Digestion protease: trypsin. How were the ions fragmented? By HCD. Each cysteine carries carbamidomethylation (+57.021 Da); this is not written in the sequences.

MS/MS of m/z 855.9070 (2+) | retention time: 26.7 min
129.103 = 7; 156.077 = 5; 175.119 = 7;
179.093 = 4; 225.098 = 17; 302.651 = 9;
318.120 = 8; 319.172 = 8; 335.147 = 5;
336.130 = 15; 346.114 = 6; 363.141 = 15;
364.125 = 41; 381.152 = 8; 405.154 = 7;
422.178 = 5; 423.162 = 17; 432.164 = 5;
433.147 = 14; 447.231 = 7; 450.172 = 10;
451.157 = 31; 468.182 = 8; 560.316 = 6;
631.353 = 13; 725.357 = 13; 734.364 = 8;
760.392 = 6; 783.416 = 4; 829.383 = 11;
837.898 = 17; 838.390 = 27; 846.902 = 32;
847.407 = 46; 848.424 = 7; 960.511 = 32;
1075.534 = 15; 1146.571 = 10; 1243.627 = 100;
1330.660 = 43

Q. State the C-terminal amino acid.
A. R, arginine.

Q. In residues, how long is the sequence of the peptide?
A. A total of 16 residues.

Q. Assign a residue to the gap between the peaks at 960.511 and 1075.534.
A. Here the gap is 115.023, a match for aspartate (D) with its residue mass of 115.027.

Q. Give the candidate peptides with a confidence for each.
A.
* QDHSPADLSEALQSGR (prob. 99%)

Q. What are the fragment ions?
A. y1 = 175.119, HS internal = 225.098, y3 = 319.172, b3-H2O = 363.141, b3-NH3 = 364.125, b3 = 381.152, y4 = 447.231, b4-H2O = 450.172, b4-NH3 = 451.157, b4 = 468.182, y5 = 560.316, y6 = 631.353, y14-H2O²⁺ = 725.357, y14²⁺ = 734.364, y7 = 760.392, parent-H2O²⁺ = 846.902, parent-H2O²⁺+i = 847.407, y9 = 960.511, y10 = 1075.534, y11 = 1146.571, y12 = 1243.627, y13 = 1330.660